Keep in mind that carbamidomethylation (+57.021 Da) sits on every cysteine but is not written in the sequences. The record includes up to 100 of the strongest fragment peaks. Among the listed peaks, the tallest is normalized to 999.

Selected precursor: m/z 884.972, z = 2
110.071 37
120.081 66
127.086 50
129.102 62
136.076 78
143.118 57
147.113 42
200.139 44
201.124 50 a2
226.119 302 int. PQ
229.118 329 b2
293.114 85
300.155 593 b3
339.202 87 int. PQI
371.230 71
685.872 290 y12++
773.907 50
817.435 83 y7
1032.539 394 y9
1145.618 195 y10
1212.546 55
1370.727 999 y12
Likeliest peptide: LDAVPQISQAEIELSR (prob. 90%)
Intensity explained: 83%
Backbone bonds with an ion: 6 of 15
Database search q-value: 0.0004
Protein match: CBS domain-containing protein (LOC101245800, A0A3Q7ENB6)
Species: Solanum lycopersicum
Stretches of unproven order: L1-D2, P5-Q6, S8-Q9, A10-R16

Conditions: Sample from Solanum lycopersicum. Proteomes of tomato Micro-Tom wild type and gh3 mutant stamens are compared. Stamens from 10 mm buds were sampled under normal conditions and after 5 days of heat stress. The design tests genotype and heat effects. Recorded for this sample: strain: Micro-Tom; material: stamens from 10 mm floral buds. Digestion protease: trypsin. Source instrument: Q Exactive.